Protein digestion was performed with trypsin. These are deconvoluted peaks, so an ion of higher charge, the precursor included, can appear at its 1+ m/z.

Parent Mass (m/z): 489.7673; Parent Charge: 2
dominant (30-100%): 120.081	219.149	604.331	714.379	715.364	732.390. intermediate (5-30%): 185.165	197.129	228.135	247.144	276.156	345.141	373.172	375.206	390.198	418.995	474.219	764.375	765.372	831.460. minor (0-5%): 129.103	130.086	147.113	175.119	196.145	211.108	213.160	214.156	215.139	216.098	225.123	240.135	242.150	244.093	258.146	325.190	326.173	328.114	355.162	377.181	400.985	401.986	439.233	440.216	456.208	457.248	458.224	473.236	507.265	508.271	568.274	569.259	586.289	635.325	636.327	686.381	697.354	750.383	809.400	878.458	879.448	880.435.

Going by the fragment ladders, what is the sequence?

Since the precursor at m/z 489.7673 has charge 2+, its neutral mass is 977.520 Da.

y ladder from the C-terminus, baseline water + proton = 19.018:
y1 147.113: +128.095 = K
y2 276.156: +129.043 = E
y3 390.198: +114.042 = N
y5 604.331: +214.133 = perhaps L/I + T (order unknown)
y6 732.390: +128.059 = Q
y7 831.460: +99.070 = V
From the final y ion to the full peptide (MH+): 147.07 = F

b ions in order from the N-terminus, measured from a proton (1.007):
b2 247.144: +246.137 = perhaps F + V (order unknown)
b3 375.206: +128.062 = Q

These singly charged ions give only part of the sequence: FVQ<214.133>NEK.

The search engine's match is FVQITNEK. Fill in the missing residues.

214.133: IT, 214.132 by calculation
Its calculated mass is 977.518 Da, and the precursor gives 977.520.

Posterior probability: 99%
Peak annotations:
120.08  imm F
129.10  y1-H2O
130.09  y1-NH3
147.11  y1
197.13  internal IT-H2O
214.16  internal QI-CO
215.14  internal IT
216.10  internal TN
219.15  a2
228.14  internal VQ
242.15  internal QI
244.09  internal NE
247.14  b2
258.15  y2-H2O
276.16  y2
345.14  internal TNE
373.17  y3-NH3
375.21  b3
390.20  y3
458.22  internal ITNE
473.24  y4-H2O
474.22  y4-NH3
604.33  y5
714.38  y6-H2O
715.36  y6-NH3
732.39  y6
831.46  y7